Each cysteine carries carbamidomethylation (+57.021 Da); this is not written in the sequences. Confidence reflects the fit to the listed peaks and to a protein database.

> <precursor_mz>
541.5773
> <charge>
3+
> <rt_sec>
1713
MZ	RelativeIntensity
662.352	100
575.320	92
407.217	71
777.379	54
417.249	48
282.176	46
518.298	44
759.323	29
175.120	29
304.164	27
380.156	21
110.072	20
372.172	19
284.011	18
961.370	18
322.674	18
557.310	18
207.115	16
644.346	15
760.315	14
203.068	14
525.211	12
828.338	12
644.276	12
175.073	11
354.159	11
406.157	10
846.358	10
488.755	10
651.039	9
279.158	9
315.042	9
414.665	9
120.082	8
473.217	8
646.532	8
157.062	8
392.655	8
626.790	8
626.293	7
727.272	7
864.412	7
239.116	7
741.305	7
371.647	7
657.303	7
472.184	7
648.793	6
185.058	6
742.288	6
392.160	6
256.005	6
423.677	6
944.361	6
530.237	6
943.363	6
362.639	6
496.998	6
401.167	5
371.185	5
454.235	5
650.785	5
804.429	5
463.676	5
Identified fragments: 175.120 (y1 +R), 304.164 (y2 +E), 417.249 (y3 +L), 518.298 (y4 +T), 575.320 (y5 +G), 662.352 (y6 +S), 777.379 (y7 +D), 864.412 (y8 +S), 372.172 (b3 +SFH), 473.217 (b4 +T), 530.237 (b5 +G), 380.156 (b7^2+ +ND), 423.677 (b8^2+ +S), 961.370 (b9 +D), 557.310 (y5-H2O), 279.158 (y5-H2O^2+), 644.346 (y6-H2O), 322.674 (y6-H2O^2+), 354.159 (b3-H2O), 741.305 (b7-H2O), 742.288 (b7-NH3), 371.647 (b7-NH3^2+), 828.338 (b8-H2O), 943.363 (b9-H2O), 472.184 (b9-H2O^2+), 207.115 (a2), 175.073 (internal DS-CO), 185.058 (internal DS-H2O), 203.068 (internal DS), 239.116 (internal HT), 110.072 (immonium H), 120.082 (immonium F), 944.361 (b9-H2O iso1)
Likeliest peptide: SFHTGNDSDSGTLER (confident, 99%)
Chemical formula: C65H99N21O28
Precursor error: +8.1 ppm
Cleavages seen: 11 of 14
Source protein: Rho GTPase-activating protein 17 (ARHGAP17, Q68EM7)
Species: Homo sapiens
Order not shown by the fragments: S1-H3, N6-D7

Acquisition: The analysed material came from Homo sapiens. The data were collected using HCD fragmentation.